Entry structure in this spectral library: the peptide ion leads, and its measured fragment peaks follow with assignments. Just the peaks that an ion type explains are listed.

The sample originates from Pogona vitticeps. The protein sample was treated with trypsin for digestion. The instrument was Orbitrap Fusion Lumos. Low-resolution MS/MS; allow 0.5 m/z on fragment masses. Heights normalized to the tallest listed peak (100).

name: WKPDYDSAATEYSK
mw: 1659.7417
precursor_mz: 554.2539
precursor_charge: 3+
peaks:
> 856.46 <38.6> y8
> 805.45 <22.6> b6
> 769.45 <42.9> y7
> 714.51 <23.9> b12²⁺
> 698.39 <90.2> y6
> 672.42 <29.6> b5-H2O
> 627.51 <100.0> y5
> 526.36 <41.9> y4
Confidence in the match: confident

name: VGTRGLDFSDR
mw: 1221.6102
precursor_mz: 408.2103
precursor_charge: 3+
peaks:
> 809.40 <3.9> y7
> 699.38 <7.0> b7
> 639.35 <5.4> y5
> 584.40 <2.0> b6
> 562.32 <100.0> y10²⁺
> 553.20 <11.8> y10-H2O²⁺
> 533.86 <13.5> y9²⁺
> 524.30 <14.8> y4
> 506.22 <15.6> y4-H2O
> 377.32 <8.9> y3
> 175.20 <7.1> y1
Confidence in the match: confident

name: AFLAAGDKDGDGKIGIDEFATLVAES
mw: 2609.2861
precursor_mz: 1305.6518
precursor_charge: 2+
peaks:
> 1991.98 <35.2> b20
> 1920.97 <35.3> b19
> 1836.99 <14.5> y18
> 1774.00 <56.3> b18
> 1756.03 <14.3> b18-H2O
> 1722.04 <23.9> y17
> 1645.05 <76.5> b17
> 1627.04 <15.6> b17-H2O
> 1550.08 <38.0> y15
> 1530.08 <93.8> b16
> 1512.07 <16.6> b16-H2O
> 1417.05 <47.7> b15
> 1399.04 <12.2> b15-H2O
> 1360.05 <100.0> b14
> 1346.99 <17.0> y13-H2O
> 1296.74 <30.0> prec-H2O²⁺
> 1247.04 <89.1> b13
> 1228.99 <18.0> b13-H2O
> 1188.94 <31.9> b24²⁺
> 1103.98 <64.5> b22²⁺
> 1033.62 <25.7> a11
> 946.83 <12.9> b10
> 929.57 <17.8> b10-NH3
> 890.89 <13.3> b9+i
> 889.90 <35.5> b9
Confidence in the match: probable

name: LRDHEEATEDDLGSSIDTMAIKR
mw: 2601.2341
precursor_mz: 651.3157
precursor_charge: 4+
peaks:
> 1311.58 <12.0> b11
> 1178.59 <23.0> y11
> 1121.62 <11.4> y10
> 1034.60 <20.5> y9
> 952.43 <13.9> b8
> 912.18 <24.3> y17²⁺
> 834.50 <72.7> y7
> 761.70 <45.9> y14²⁺
> 719.44 <32.7> y6
> 713.05 <32.8> b12²⁺
> 656.55 <100.0> b11²⁺
> 618.52 <22.9> y5
> 590.08 <49.2> y11²⁺
> 541.53 <22.8> b9²⁺
> 522.42 <16.9> b4
> 487.41 <23.6> y4
> 476.94 <16.7> b8²⁺
> 426.23 <31.7> b7²⁺
> 390.99 <36.8> b6²⁺
> 326.37 <14.6> b5²⁺
Confidence in the match: confident

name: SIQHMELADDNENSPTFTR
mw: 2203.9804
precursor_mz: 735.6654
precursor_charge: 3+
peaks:
> 1278.58 <17.9> y11-NH3
> 1254.61 <24.7> b11
> 1140.52 <37.0> b10
> 1025.56 <32.3> b9
> 951.47 <31.0> y8
> 910.49 <51.2> b8
> 840.47 <32.4> b7+i
> 839.45 <70.5> b7
> 822.44 <96.2> y7
> 740.53 <33.5> y13²⁺
> 729.62 <58.4> prec-H2O³⁺
> 726.43 <74.9> b6
> 708.50 <75.4> y6
> 692.14 <44.8> b12²⁺
> 621.46 <100.0> y5
> 597.33 <22.8> b5
> 524.45 <22.0> y4 or y9-H2O²⁺
> 423.32 <19.3> y3
> 173.22 <24.7> a2
Confidence in the match: confident

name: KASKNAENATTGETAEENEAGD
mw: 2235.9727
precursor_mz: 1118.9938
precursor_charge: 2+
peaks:
> 1732.87 <42.0> b17
> 1474.51 <43.6> b15
> 1403.82 <34.4> b14
> 1302.62 <28.6> b13
> 1204.50 <26.8> y12-H2O
> 1023.93 <53.3> b20²⁺
> 1015.59 <47.5> b10
> 988.69 <100.0> b19²⁺
> 914.65 <46.9> b9
> 843.43 <34.1> b8
> 817.31 <26.6> y8-NH3
> 729.55 <41.8> b7
> 634.27 <25.6> y6
> 529.22 <20.8> b5
Confidence in the match: confident